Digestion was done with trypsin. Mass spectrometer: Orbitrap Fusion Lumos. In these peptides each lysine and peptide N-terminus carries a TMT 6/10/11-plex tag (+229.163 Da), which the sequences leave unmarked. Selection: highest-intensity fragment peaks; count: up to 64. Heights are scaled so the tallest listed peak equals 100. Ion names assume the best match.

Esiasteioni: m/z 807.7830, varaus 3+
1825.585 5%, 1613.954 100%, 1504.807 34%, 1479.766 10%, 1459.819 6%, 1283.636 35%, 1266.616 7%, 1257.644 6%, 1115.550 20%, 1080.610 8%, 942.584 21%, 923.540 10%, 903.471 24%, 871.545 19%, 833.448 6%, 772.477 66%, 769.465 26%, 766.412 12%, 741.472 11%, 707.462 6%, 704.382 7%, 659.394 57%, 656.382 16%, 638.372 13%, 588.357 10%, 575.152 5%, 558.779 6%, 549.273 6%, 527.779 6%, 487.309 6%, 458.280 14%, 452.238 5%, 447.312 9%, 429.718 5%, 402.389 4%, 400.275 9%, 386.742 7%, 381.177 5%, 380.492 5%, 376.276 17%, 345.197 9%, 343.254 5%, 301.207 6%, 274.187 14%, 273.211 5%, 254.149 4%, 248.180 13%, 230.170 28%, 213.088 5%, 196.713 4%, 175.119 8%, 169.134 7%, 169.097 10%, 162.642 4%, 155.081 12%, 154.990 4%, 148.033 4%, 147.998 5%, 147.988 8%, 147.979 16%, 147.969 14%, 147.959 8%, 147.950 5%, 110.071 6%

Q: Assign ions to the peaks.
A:
175.12: y1 +R
274.19: y2 +V
766.41: y6
903.47: y7 +H
452.24: y7(2+)
1115.55: y9 +PD
1283.64: y11 +PA
1479.77: y13 +PV
301.21: b1 +A
400.28: b2 +V
487.31: b3 +S
588.36: b4 +T
659.39: b5 +A
772.48: b6 +L
871.55: b7 +V
942.58: b8 +A
549.27: y4-NH3
1266.62: y11-NH3
273.21: a1
169.10: AP internal
213.09: PD internal
381.18: PAPD internal
110.07: Imm-H
230.17: intact tag

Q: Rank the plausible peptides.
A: AVSTALVAPVPAPDHTVYEVR
Match confidence: 0.99
Could also be: none

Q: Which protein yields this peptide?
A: 3'-5' exoribonuclease HELZ2 (HELZ2, A0A8P0NEU3), residues 670 to 690 (not unique: other genes encoding it, 1).

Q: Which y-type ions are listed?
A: y1, y2, y6, y7, y9, y11 and y13.

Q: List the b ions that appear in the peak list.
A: b1, b2, b3, b4, b5, b6, b7 and b8.